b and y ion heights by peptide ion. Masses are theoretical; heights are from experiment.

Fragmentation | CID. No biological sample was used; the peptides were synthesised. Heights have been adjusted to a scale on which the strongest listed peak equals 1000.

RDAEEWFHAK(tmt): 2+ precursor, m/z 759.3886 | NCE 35
272.135, 50 [b2] / 301.132, 50 [b5++] / 343.172, 80 [b3] / 376.276, 1000 [y1] / 394.172, 10 [b6++] /
447.313, 20 [y2] / 459.263, 20 [y5++] / 467.706, 100 [b7++] / 472.215, 60 [b4] / 523.785, 320 [y6++] /
571.754, 120 [b9++] / 584.372, 400 [y3] / 588.306, 60 [y7++] / 601.258, 250 [b5] / 623.825, 140 [y8++] /
681.338, 580 [y9++] / 731.440, 420 [y4] / 787.337, 40 [b6] / 917.519, 50 [y5] / 934.405, 190 [b7] /
1046.562, 60 [y6] / 1142.501, 350 [b9] / 1175.605, 50 [y7] / 1246.642, 500 [y8] / 1361.669, 810 [y9]

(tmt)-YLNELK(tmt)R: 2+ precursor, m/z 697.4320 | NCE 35
387.755, 32 [y4++] / 393.234, 649 [b1] / 444.777, 21 [y5++] / 501.319, 128 [y6++] / 506.318, 372 [b2] /
532.377, 138 [y2] / 610.376, 1000 [b6++] / 620.361, 819 [b3] / 645.461, 894 [y3] / 749.403, 894 [b4] /
774.503, 170 [y4] / 862.487, 245 [b5] / 888.546, 553 [y5] / 1001.630, 734 [y6] / 1219.745, 787 [b6]

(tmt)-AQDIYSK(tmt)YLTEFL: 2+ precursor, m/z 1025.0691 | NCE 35
301.207, 50 [b1] / 429.266, 60 [b2] / 544.293, 850 [b3] / 622.345, 10 [y5] / 632.869, 280 [b7++] /
657.377, 190 [b4] / 696.884, 20 [y9++] / 714.400, 720 [b8++] / 753.426, 20 [y10++] / 770.942, 1000 [b9++] /
785.408, 30 [y6] / 810.940, 50 [y11++] / 820.440, 180 [b5] / 821.466, 800 [b10++] / 907.472, 90 [b6] /
1142.666, 50 [y7] / 1229.698, 140 [y8] / 1264.730, 50 [b7] / 1392.761, 70 [y9] / 1427.793, 30 [b8] /
1505.845, 150 [y10] / 1620.872, 20 [y11] / 1748.931, 10 [y12]

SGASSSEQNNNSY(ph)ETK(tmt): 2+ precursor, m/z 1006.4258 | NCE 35
376.276, 540 [y1] / 390.162, 10 [b5] / 477.194, 410 [b6] / 606.366, 700 [y3] / 639.782, 30 [y8++] /
703.811, 190 [y9++] / 734.295, 190 [b8] / 768.332, 20 [y10++] / 811.848, 350 [y11++] / 848.338, 200 [b9] /
849.396, 530 [y4] / 855.365, 280 [y12++] / 898.880, 810 [y13++] / 934.399, 230 [y14++] / 936.428, 1000 [y5] /
962.381, 820 [b10] / 1050.471, 750 [y6] / 1076.424, 140 [b11] / 1163.456, 110 [b12] / 1164.514, 650 [y7] /
1278.557, 800 [y8] / 1406.615, 80 [y9] / 1535.658, 140 [y10] / 1622.690, 170 [y11] / 1636.576, 70 [b15] /
1709.722, 40 [y12]

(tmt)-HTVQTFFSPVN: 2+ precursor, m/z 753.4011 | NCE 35
232.129, 10 [y2] / 329.182, 450 [y3] / 367.229, 20 [b1] / 398.729, 80 [b5++] / 416.214, 260 [y4] /
468.277, 20 [b2] / 472.264, 80 [b6++] / 545.798, 110 [b7++] / 563.282, 70 [y5] / 567.345, 110 [b3] /
589.314, 310 [b8++] / 637.840, 220 [b9++] / 687.374, 940 [b10++] / 695.404, 170 [b4] / 710.351, 70 [y6] /
796.451, 110 [b5] / 811.398, 50 [y7] / 939.457, 60 [y8] / 943.520, 310 [b6] / 1090.588, 670 [b7] /
1177.620, 1000 [b8]

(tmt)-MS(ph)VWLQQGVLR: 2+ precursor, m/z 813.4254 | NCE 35
288.203, 40 [y2] / 350.709, 10 [y6++] / 361.211, 300 [b1] / 387.271, 30 [y3] / 444.293, 200 [y4] /
500.290, 10 [y8++] / 528.209, 200 [b2] / 572.352, 270 [y5] / 627.277, 110 [b3] / 633.324, 20 [y10++] /
700.410, 550 [y6] / 813.357, 10 [b4] / 926.441, 280 [b5] / 999.573, 900 [y8] / 1054.499, 220 [b6] /
1098.642, 1000 [y9] / 1182.558, 170 [b7] / 1239.579, 20 [b8] / 1265.640, 90 [y10] / 1338.648, 40 [b9] /
1451.732, 170 [b10]

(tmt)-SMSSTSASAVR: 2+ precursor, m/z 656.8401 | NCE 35
252.150, 28 [y5++] / 274.187, 85 [y2] / 295.666, 85 [y6++] / 317.202, 549 [b1] / 345.224, 141 [y3] /
346.190, 56 [y7++] / 389.706, 127 [y8++] / 432.257, 408 [y4] / 433.222, 70 [y9++] / 448.243, 479 [b2] /
498.743, 70 [y10++] / 503.294, 268 [y5] / 535.275, 408 [b3] / 590.326, 338 [y6] / 622.307, 408 [b4] /
691.373, 310 [y7] / 723.354, 465 [b5] / 778.405, 479 [y8] / 810.386, 789 [b6] / 865.437, 1000 [y9] /
881.424, 535 [b7] / 968.456, 605 [b8] / 996.478, 831 [y10] / 1039.493, 1000 [b9] / 1138.561, 1000 [b10]

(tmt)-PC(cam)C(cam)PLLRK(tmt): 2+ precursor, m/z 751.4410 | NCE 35
376.276, 1000 [y1] / 428.303, 140 [y5++] / 487.254, 290 [b2] / 508.318, 200 [y6++] / 532.377, 260 [y2] /
563.807, 540 [b7++] / 588.333, 80 [y7++] / 645.461, 230 [y3] / 647.284, 490 [b3] / 744.337, 150 [b4] /
758.545, 30 [y4] / 855.598, 740 [y5] / 857.421, 270 [b5] / 970.505, 320 [b6] / 1015.628, 350 [y6] /
1126.606, 780 [b7] / 1175.659, 140 [y7]

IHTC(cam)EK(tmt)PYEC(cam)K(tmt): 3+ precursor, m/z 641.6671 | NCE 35
251.150, 180 [b2] / 352.198, 30 [b3] / 376.276, 30 [y1] / 463.236, 40 [y5++] / 499.768, 240 [b6++] /
512.229, 20 [b4] / 536.306, 80 [y2] / 548.295, 40 [b7++] / 629.826, 100 [b8++] / 665.349, 70 [y3] /
694.348, 60 [b9++] / 706.386, 50 [y7++] / 774.363, 20 [b10++] / 786.402, 460 [y8++] / 828.412, 360 [y4] /
836.926, 1000 [y9++] / 905.455, 10 [y10++] / 925.465, 260 [y5] / 998.529, 10 [b6]